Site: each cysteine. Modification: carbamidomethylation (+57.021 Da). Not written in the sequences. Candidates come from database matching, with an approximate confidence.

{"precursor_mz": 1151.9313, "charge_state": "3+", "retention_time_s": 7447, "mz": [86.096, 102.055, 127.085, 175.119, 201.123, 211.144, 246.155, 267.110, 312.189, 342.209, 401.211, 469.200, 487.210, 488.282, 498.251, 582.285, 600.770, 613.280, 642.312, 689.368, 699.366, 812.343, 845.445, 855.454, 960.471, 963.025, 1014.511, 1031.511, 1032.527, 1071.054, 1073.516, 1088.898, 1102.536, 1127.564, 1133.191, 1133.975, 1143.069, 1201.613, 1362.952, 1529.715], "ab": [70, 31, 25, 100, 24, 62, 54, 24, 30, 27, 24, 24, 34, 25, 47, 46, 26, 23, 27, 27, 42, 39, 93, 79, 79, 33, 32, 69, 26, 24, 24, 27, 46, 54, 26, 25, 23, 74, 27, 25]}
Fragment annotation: {"y1": 175.119, "y2": 246.155, "y4": 488.282, "y8": 845.445, "y9": 960.471, "y10": 1031.511, "y11": 1102.536, "y12": 1201.613, "y19++": 963.025, "b4": 487.210, "b6": 699.366, "b8": 855.454, "b14": 1529.715, "y3-NH3": 342.209, "b4-H2O": 469.200, "b5-H2O": 582.285, "b12-H2O++": 642.312, "internal VT": 201.123, "internal PI": 211.144, "internal PIT": 312.189, "internal PITAD": 498.251, "imm. L/I": 86.096, "imm. E": 102.055}
Top candidate: (+43.01)-EEGKIVGVTTDELDPITADIIVAADGVNSELAR - 35%
Measured neutral mass: 3452.772 Da

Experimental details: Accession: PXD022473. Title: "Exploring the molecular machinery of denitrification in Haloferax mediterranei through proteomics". This sample is of Haloferax mediterranei ATCC 33500 origin. Sample conditions: strain: R-4 (ATCC 33500); material: membrane fraction (detergent micelles); genotype: wild type; treatment: anaerobic with 50 mM nitrate (denitrifying); time: 6 days anaerobic incubation; medium: 20% salt water with 0.5% yeast extract; extract: Triton X-100 solubilised membrane proteins; method: reversed-phase peptide LC, positive ESI QTOF, Auto MS/MS. The protein sample was treated with trypsin for digestion. MS2 fragmentation method: CID.